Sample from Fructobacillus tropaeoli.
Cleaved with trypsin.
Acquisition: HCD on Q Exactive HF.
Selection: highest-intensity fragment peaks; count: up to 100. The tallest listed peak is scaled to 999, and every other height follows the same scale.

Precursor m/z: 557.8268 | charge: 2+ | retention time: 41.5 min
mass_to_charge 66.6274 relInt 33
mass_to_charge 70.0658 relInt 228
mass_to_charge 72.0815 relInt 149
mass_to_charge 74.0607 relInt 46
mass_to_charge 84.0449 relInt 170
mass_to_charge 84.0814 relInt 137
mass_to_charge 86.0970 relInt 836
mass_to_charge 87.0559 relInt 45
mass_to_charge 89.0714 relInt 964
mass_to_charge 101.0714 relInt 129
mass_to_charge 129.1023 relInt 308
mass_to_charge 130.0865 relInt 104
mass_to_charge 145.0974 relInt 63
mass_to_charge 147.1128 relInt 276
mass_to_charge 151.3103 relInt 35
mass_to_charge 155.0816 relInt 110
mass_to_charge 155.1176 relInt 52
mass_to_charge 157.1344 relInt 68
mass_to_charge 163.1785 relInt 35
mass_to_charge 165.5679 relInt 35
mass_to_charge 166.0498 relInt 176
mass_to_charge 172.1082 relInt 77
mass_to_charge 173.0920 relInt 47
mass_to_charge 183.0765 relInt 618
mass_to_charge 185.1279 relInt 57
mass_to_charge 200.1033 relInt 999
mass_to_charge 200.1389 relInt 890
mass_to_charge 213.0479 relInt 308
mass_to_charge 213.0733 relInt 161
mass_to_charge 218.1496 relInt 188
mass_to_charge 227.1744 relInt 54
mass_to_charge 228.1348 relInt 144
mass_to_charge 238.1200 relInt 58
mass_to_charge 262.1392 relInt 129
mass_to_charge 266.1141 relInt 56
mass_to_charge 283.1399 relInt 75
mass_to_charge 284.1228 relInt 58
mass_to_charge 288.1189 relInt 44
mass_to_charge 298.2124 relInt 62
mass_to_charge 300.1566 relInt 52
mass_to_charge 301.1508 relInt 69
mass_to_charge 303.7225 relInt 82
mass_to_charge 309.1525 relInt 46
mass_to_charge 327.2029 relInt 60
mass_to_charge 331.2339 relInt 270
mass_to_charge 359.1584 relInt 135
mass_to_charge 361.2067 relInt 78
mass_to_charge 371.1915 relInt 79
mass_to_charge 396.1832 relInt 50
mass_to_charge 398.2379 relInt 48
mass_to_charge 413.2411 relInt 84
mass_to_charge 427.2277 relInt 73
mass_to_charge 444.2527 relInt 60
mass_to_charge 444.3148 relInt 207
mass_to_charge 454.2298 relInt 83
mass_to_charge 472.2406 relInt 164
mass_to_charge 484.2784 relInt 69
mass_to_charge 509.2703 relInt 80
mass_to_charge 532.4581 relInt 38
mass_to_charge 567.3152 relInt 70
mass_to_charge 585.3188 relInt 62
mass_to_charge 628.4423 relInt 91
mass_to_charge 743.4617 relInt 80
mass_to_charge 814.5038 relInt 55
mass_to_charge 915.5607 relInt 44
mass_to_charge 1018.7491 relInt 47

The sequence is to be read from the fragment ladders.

Precursor (2+) at m/z 557.8268: neutral mass 1113.639 Da.

y ions, from the C-terminus, starting at water plus a proton (19.018):
y1 147.1128: +128.0950 = K
y2 218.1496: +71.0368 = A
y3 331.2339: +113.0843 = L/I
y4 444.3148: +113.0809 = L/I
y6 628.4423: +184.1275 = maybe A + L/I; order not shown
y7 743.4617: +115.0194 = D
y8 814.5038: +71.0421 = A
y9 915.5607: +101.0569 = T
Going from the last y ion to the whole peptide (MH+): 199.09 = maybe A + Q; order not shown

From the N-terminus, the b series, with one proton (1.007) as its origin:
b2 200.1033: +199.0960 = maybe A + Q; order not shown
b3 301.1508: +101.0475 = T

So far the sequence reads [199.0960]TAD[184.1275]LLAK, with masses in place of the unread parts. L is written for L/I.

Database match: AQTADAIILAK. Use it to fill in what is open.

199.0960: AQ, 199.096 by calculation
184.1275: AI, 184.121 by calculation
Peptide mass: 1113.639 Da (calculated).

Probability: 99%
Fragment assignments:
| m/z | ion |
|---|---|
| 200.10 | b2 |
| 200.14 | y2-H2O |
| 86.10 | immonium L/I |
| 183.08 | b2-NH3 |
| 129.10 | y1-H2O |
| 147.11 | y1 |
| 331.23 | y3 |
| 444.31 | y4 |
| 218.15 | y2 |
| 84.04 | immonium Q-NH3 |
| 84.08 | immonium K-NH3 |
| 359.16 | internal TADA |
| 101.07 | immonium Q |
| 130.09 | y1-NH3 |
| 628.44 | y6 |
| 413.24 | internal DAII |
| 743.46 | y7 |
| 371.19 | internal ADAI |
| 172.11 | a2 |
| 283.14 | b3-H2O |
| 301.15 | b3 |
| 298.21 | internal AII |
| 284.12 | b3-NH3 |
| 814.50 | y8 |
| 300.16 | internal DAI |
| 74.06 | immonium T |
| 915.56 | y9 |
| 288.12 | internal TAD |